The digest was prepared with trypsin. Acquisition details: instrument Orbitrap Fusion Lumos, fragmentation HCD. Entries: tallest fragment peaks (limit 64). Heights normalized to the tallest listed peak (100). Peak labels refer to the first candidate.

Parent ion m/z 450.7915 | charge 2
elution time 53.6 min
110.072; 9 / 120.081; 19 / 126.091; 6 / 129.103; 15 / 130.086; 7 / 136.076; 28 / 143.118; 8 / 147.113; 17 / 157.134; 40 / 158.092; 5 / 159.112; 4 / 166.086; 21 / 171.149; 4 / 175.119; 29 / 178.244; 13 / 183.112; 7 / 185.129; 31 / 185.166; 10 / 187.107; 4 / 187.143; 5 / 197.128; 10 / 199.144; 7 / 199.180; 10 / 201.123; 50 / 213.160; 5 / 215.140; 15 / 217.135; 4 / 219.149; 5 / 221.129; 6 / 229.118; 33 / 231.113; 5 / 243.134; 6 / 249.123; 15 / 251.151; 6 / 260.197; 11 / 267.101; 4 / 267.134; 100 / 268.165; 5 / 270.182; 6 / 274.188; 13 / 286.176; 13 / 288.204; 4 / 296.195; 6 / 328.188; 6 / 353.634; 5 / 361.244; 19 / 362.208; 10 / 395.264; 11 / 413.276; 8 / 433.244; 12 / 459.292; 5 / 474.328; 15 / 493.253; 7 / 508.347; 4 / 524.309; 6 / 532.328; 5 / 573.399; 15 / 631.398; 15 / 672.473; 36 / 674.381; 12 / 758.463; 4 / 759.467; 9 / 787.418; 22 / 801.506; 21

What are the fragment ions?
147.113 y1 +K | 260.197 y2 +I | 361.244 y3 +T | 474.328 y4 +L | 573.399 y5 +V | 672.473 y6 +V | 801.506 y7 +E | 229.118 b2 +VE | 328.188 b3 +V | 129.103 y1-H2O | 130.086 y1-NH3 | 201.123 a2 | 413.276 internal-VVLT

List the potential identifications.
VEVVLTIK
Confidence: 0.99
Lower-ranked matches: none in contention

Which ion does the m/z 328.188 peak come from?
The identity of the m/z 328.188 peak is b3: the first 3 residues (VEV), charge 1+.

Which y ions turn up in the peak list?
y1, y2, y3, y4, y5, y6 and y7.

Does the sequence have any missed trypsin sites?
The peptide contains none.